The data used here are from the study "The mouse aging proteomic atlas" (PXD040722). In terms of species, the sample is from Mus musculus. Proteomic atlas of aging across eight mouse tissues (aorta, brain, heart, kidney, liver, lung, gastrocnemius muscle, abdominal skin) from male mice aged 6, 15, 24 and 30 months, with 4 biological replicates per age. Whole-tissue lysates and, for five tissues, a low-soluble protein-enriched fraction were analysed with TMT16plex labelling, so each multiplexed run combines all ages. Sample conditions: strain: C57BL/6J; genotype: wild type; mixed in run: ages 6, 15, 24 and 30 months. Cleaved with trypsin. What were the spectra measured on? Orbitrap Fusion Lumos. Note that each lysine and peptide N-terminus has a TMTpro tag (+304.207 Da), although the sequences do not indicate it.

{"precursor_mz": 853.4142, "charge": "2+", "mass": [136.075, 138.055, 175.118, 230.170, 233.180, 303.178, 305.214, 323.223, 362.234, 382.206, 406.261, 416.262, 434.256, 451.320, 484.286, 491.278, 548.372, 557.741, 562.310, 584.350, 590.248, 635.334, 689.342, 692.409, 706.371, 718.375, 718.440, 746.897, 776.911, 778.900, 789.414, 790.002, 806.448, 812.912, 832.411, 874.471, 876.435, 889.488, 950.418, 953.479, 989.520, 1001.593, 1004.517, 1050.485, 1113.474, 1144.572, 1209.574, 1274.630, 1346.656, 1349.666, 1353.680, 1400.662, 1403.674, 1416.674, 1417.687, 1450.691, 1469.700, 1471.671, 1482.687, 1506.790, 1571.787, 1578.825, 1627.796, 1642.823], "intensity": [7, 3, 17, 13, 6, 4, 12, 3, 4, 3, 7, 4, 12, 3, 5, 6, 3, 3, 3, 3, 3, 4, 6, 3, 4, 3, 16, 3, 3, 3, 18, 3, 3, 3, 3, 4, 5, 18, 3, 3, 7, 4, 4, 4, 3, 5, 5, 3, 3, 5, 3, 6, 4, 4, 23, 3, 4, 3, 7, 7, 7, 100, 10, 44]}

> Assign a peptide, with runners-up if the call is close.
EGM[Oxidation]DM[Oxidation]NYIIQR 0.99

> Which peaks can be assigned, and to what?
Imm-Y at 136.075, y1+ at 175.118, y2+ at 303.178, cleaved tag at 305.214, a1+ at 406.261, y3+ at 416.262, b1+ at 434.256, b2+ at 491.278, b4-CH4SO+ at 689.342, y5+ at 692.409, y6-NH3+ at 789.414, y6+ at 806.448, y7-CH4SO+ at 889.488, b6-CH4SO+ at 950.418, y7+ at 953.479, y8-CH4SO+ at 1004.517, y8-H2O+ at 1050.485